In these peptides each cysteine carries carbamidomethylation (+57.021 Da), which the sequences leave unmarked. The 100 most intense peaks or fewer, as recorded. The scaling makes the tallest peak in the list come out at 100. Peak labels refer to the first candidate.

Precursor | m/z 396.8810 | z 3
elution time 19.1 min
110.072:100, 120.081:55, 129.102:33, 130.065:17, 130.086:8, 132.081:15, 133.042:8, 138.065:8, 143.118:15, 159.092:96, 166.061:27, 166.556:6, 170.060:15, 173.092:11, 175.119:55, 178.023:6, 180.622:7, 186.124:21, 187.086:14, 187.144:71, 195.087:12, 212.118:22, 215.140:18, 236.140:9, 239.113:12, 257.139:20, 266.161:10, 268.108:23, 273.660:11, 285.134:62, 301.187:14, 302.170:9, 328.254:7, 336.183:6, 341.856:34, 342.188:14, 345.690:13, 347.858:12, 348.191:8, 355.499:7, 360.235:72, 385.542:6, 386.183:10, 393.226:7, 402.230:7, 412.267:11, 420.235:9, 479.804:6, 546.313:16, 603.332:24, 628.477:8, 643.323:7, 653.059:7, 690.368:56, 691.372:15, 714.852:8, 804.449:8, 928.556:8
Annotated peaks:
175.12 → y1
360.24 → y3
180.62 → y3++
546.31 → y4
273.66 → y4++
603.33 → y5
302.17 → y5++
690.37 → y6
345.69 → y6++
402.23 → y7++
347.86 → y9+++
285.13 → b2
386.18 → b3
643.32 → b6
393.23 → y7-H2O++
257.14 → a2
186.12 → GK internal
187.14 → TL-CO internal
215.14 → TL internal
239.11 → HT internal
110.07 → imm(H)
120.08 → imm(F)
159.09 → imm(W)
348.19 → y9+++ M+1
691.37 → y6 M+1
Proposed peptides:
- FHTLSGWGKR (0.99)
Modified residues: none | Theoretical neutral mass: 1187.6200 Da | Precursor mass error: +1.0 ppm | Share of listed intensity explained: 66% | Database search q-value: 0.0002 | Protein's organism: Salmo salar

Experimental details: Sample origin: Salmo salar. The digest was prepared with trypsin. The fragmentation method was HCD, and the measurements were made on Q Exactive.